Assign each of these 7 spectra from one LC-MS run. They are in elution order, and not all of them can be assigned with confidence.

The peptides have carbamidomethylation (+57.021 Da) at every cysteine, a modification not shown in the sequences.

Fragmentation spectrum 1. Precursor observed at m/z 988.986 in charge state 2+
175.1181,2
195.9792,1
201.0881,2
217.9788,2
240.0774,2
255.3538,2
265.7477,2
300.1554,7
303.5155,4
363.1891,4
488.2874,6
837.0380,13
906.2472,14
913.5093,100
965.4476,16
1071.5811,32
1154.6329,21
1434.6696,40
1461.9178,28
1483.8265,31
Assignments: 175.12 (y1), 201.09 (internal-AE), 300.16 (b3), 488.29 (y4), 913.51 (y9), 1071.58 (y11), 1434.67 (y14)
Proposed peptide: VAELESEM[Oxidation]GTPSAAVLAER as its M+1 isotope - 90%
Share of listed intensity explained: 58% | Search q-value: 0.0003 | Species: Chlamydomonas reinhardtii | Neutral mass: 1975.957 Da (M+1 peak)

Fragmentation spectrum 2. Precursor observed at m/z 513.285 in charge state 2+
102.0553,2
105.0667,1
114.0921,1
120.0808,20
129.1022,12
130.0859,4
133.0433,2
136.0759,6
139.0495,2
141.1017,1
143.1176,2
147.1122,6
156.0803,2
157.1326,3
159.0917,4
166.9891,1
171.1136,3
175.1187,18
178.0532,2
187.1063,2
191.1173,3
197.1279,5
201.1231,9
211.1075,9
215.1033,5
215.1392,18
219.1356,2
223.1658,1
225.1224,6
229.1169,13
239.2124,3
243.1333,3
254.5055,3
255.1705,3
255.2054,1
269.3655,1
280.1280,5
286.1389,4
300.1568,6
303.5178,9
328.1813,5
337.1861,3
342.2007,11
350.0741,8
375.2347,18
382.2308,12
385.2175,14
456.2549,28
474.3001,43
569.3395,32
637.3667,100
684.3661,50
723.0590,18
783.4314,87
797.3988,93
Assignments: 102.06 (a1), 175.12 (y1), 215.14 (a2), 225.12 (b2-H2O), 243.13 (b2), 300.16 (internal-DLA), 342.20 (b3), 385.22 (y3), 456.25 (y4), 569.34 (y5), 684.37 (y6), 783.43 (y7)
Proposed peptide: EIVDLALD[Dehydrated]R - 90%
Share of listed intensity explained: 38% | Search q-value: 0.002 | Neutral mass: 1024.555 Da

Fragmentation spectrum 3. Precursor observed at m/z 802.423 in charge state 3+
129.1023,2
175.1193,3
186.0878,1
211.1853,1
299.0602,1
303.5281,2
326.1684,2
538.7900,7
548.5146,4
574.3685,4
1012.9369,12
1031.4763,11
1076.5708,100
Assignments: 175.12 (y1), 538.79 (y9++), 574.37 (y5), 1031.48 (b9), 1076.57 (y9)
Proposed peptide: LKESCEQVGIALPFEEASLKR as its M+1 isotope - 60%
Neutral mass: 2404.247 Da (M+1 peak)

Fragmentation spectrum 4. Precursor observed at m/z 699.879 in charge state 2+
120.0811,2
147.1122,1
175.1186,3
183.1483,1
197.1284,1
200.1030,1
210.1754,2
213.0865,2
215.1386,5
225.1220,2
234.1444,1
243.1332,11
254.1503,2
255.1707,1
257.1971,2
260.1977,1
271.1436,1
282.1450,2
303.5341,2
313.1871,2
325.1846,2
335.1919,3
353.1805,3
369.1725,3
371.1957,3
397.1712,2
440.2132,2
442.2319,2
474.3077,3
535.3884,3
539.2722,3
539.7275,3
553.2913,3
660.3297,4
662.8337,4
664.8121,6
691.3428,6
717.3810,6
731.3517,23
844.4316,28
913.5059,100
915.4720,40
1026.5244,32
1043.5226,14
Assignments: 147.11 (y1), 200.10 (internal-QA), 215.14 (a2), 225.12 (b2-H2O), 234.14 (y2), 243.13 (b2), 282.15 (internal-IAD[Dehydrated]), 313.19 (internal-IQA), 335.19 (y3), 353.18 (internal-AIAD[Dehydrated]), 397.17 (internal-IAD[Dehydrated]D), 731.35 (y7), 844.43 (y8), 915.47 (y9), 1043.52 (y10)
Proposed peptide: LEIQAIAD[Dehydrated]DITSK - 45% / LEIQAIADD[Dehydrated]ITSK - 45%
Species: Chlamydomonas reinhardtii | Neutral mass: 1397.743 Da

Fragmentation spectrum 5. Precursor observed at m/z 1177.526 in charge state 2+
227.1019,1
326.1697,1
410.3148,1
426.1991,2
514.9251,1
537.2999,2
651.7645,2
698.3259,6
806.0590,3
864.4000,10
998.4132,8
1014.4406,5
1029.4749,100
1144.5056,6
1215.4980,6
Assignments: 227.10 (internal-PE), 326.17 (b3), 426.20 (internal-PAAGE), 698.33 (y6), 1029.47 (y9), 1144.51 (y10)
Proposed peptide: VPEPAAGEGEEAADPAYGGRFDF as its M+2 isotope - 60%
Neutral mass: 2353.037 Da (M+2 peak)

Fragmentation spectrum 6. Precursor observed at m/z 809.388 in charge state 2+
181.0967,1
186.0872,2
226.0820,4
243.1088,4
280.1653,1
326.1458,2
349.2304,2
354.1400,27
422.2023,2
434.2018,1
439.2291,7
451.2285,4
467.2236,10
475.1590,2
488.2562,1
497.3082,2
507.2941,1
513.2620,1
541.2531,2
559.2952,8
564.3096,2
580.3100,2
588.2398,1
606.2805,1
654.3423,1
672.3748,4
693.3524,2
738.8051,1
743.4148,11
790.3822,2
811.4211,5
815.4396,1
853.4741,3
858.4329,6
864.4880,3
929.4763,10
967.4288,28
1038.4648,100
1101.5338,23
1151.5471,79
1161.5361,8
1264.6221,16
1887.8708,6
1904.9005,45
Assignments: 186.09 (b2), 226.08 (b3-NH3), 243.11 (b3), 326.15 (a4), 354.14 (b4), 434.20 (y3-NH3), 439.23 (a5), 451.23 (y3), 467.22 (b5), 475.16 (internal-ACNE), 564.31 (y4), 580.31 (b6), 693.35 (y5), 967.43 (y7), 1038.46 (y8), 1151.55 (y9), 1264.62 (y10)
Proposed peptide: ANGQ[Ammonia-loss]IIACNEIFER - 70%
Neutral mass: 1616.761 Da

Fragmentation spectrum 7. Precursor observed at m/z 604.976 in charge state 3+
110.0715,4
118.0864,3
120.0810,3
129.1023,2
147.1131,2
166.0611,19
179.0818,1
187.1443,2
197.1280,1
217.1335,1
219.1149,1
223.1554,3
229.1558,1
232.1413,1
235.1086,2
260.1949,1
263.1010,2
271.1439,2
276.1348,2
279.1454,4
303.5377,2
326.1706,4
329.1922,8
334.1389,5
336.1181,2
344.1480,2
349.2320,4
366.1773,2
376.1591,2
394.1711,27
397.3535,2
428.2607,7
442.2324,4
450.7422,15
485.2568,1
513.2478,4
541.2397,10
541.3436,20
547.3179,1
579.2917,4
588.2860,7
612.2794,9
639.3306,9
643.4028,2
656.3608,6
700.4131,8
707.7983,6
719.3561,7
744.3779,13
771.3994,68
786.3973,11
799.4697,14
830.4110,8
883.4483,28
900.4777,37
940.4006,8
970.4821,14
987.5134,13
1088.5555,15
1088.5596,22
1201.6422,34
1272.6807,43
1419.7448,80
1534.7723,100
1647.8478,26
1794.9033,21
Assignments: 110.07 (imm H), 120.08 (imm F), 166.06 (b1), 219.11 (internal-FA), 232.14 (y2), 235.11 (internal-DF-CO), 263.10 (internal-DF), 279.15 (b2), 329.19 (y3), 334.14 (internal-DFA), 366.18 (a3), 376.16 (b3-H2O), 394.17 (b3), 442.23 (y9-NH3++), 450.74 (y9++), 485.26 (y10-H2O++), 513.25 (a4), 541.24 (b4), 579.29 (b10++), 612.28 (b5), 639.33 (y7-NH3), 656.36 (y7), 786.40 (y8-NH3), 883.45 (y9-NH3), 900.48 (y9), 970.48 (y10-NH3), 987.51 (y10), 1088.56 (y11), 1201.64 (y12), 1272.68 (y13), 1419.74 (y14), 1534.77 (y15), 1647.85 (y16)
Proposed peptide: [Formyl]-HIDFALTSPFGGGRPGR - 90%
Share of listed intensity explained: 69% | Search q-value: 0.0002 | Neutral mass: 1811.906 Da

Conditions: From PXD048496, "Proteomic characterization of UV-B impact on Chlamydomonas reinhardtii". The sample analysed here came from Chlamydomonas reinhardtii. The study examines how UV-B exposure changes the proteome of the green alga Chlamydomonas reinhardtii, with attention to photoprotection and light-harvesting complex proteins. Cells were exposed to UV-B or kept under a UV-B-blocking filter, both under dim white light, for 16 h, in three biological replicates each. Conditions of this sample: material: cells, membrane-enriched pellet; treatment: control (UV-B blocked); time: 16 h; medium: High Salt Medium. The proteins had been digested by trypsin. Spectrometer: Q Exactive HF.